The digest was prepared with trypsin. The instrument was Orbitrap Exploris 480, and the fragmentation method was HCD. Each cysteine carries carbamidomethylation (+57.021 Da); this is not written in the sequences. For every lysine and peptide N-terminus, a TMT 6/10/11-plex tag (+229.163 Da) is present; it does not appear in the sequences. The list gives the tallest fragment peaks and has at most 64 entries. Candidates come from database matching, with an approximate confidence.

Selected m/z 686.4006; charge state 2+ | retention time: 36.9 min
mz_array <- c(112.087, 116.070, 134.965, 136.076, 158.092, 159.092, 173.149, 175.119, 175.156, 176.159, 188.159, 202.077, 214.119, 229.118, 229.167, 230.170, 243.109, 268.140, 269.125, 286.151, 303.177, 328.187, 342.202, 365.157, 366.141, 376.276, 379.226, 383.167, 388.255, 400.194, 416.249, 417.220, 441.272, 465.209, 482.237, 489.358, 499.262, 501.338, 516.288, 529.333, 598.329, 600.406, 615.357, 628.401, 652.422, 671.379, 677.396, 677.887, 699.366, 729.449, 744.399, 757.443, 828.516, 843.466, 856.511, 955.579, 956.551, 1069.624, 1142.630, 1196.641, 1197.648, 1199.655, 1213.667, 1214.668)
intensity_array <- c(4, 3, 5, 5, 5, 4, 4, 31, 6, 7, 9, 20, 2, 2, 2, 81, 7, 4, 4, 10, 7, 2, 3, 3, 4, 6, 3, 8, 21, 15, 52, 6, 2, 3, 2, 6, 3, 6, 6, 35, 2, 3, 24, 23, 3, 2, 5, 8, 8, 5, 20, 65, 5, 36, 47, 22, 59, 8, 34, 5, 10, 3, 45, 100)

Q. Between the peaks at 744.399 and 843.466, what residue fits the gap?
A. The step is 99.067; valine (V) has residue mass 99.068 and matches it.

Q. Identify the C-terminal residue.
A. It is arginine (R).

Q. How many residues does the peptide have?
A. A total of 9 residues.

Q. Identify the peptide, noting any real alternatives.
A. WLVEVVNQR
Conf.: near certain

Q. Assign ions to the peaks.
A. 175.12 y1, 303.18 y2, 417.22 y3, 516.29 y4, 615.36 y5, 744.40 y6, 843.47 y7, 956.55 y8, 416.25 b1, 529.33 b2, 628.40 b3, 757.44 b4, 856.51 b5, 955.58 b6, 1069.62 b7, 158.09 y1-NH3, 286.15 y2-NH3, 400.19 y3-NH3, 499.26 y4-NH3, 598.33 y5-NH3, 388.26 a1, 501.34 a2, 600.41 a3, 729.45 a4, 828.52 a5, 677.40 parent-H2O++, 677.89 parent-NH3++, 214.12 int VN, 229.12 int VE, 243.11 int NQ, 328.19 int VEV, 342.20 int LVE, 441.27 int LVEV, 112.09 imm(R-NH3), 159.09 imm(W), 230.17 whole tag